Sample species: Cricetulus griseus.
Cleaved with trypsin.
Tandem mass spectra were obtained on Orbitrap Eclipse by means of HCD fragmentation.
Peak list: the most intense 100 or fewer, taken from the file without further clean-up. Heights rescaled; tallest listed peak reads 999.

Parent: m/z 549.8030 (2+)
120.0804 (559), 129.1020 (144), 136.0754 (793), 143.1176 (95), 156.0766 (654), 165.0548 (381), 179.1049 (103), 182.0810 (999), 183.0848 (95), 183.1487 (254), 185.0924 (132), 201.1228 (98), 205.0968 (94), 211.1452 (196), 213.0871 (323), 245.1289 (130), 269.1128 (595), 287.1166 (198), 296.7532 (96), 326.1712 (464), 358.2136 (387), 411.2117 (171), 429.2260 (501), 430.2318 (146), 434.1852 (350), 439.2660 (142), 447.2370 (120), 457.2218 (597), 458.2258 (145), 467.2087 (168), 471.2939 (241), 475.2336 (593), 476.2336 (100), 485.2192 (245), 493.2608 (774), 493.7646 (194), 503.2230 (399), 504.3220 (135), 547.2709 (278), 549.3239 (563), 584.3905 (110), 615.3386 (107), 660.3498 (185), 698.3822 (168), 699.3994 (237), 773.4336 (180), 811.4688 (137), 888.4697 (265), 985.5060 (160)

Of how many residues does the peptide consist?
9 residues long.

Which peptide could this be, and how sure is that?
LPDLIIFMH (0.99)

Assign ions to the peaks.
156.08 = y1, 287.12 = y2, 434.19 = y3, 547.27 = y4, 660.35 = y5, 773.43 = y6, 888.47 = y7, 985.51 = y8, 493.26 = y8^2, 211.15 = b2, 326.17 = b3, 183.15 = a2, 120.08 = Imm-F, 493.76 = y8^2 iso1

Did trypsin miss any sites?
Missed sites: 0.

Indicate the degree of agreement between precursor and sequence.
m/z (calc) = 549.8044; error = -2.6 ppm.